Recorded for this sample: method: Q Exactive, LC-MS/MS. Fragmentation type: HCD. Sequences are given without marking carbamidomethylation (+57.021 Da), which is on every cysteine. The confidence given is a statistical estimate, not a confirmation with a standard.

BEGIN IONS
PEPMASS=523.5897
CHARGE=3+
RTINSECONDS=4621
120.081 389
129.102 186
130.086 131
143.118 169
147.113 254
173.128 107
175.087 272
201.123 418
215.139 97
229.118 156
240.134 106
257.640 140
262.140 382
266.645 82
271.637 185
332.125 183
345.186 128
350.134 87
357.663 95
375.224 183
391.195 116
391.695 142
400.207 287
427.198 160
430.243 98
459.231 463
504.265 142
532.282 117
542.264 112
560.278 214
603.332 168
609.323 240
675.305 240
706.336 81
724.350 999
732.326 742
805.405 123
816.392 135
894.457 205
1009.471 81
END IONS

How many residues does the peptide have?
14 amino acid residues.

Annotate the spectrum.
147.113 -> y1 +K | 262.140 -> y2 +D | 375.224 -> y3 +L | 609.323 -> y5 +SF | 724.350 -> y6 +D | 894.457 -> y8 +GI | 345.186 -> b3 +RTS | 459.231 -> b4 +N | 560.278 -> b5 +T | 675.305 -> b6 +D | 732.326 -> b7 +G | 129.102 -> y1-H2O | 130.086 -> y1-NH3 | 706.336 -> y6-H2O | 542.264 -> b5-H2O | 271.637 -> b5-H2O^2+ | 357.663 -> b7-H2O^2+ | 532.282 -> a5 | 201.123 -> int ID-CO | 229.118 -> int ID | 332.125 -> int DSF-H2O | 350.134 -> int DSF | 120.081 -> imm. F

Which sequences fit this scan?
RTSNTDGIDSFLDK - 99%

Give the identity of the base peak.
At m/z 724.350: y6, corresponding to the last 6 residues (DSFLDK), charge 1+.

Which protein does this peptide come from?
Long-chain fatty acid transport protein 2 (SLC27A2, O14975), residues 184 to 197.

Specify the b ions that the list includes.
b3, b4, b5, b6 and b7.

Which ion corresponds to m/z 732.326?
m/z 732.326 is due to b7, that is, the first 7 residues (RTSNTDG), charge 1+.